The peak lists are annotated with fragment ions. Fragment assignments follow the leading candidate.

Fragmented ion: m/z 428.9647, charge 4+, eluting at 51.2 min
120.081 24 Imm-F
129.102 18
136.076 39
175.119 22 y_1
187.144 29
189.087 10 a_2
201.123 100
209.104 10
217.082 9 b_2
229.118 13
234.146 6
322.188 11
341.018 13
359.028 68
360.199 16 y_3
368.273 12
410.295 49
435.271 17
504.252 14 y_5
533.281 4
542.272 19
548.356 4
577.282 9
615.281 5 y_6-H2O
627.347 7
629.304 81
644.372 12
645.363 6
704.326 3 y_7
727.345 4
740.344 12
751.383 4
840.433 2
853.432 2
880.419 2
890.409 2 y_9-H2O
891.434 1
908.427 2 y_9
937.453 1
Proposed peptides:
1. DTLPQLHGFAEGSGQR (0.90)
Modifications: none
Monoisotopic mass: 1711.8278 Da
Cleavages seen: 6 of 15
Organism: Mus musculus
Precursor neutral mass: 1711.830 Da
Residues whose order the peaks leave open: D1-T2, L3-H7, G8-F9, A10-E11, G12-S13, G14-Q15
Likely interfering peptide: HALIIYDDLSK [z=3] - b_2 (209.104) | y_2 (234.146) | b_3 (322.188) | b_4 (435.271) | b_5 (548.356) | y_5 (577.282) | y_6 (740.344) | y_7 (853.432)

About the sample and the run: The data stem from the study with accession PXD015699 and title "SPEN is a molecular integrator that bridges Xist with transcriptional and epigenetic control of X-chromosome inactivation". The sample comes from Mus musculus. Experimental condition: material: nuclear extract; extract: GFP-trap immunoprecipitate. Proteolysis: trypsin. Mass spectrometer Q Exactive HF-X, fragmentation HCD.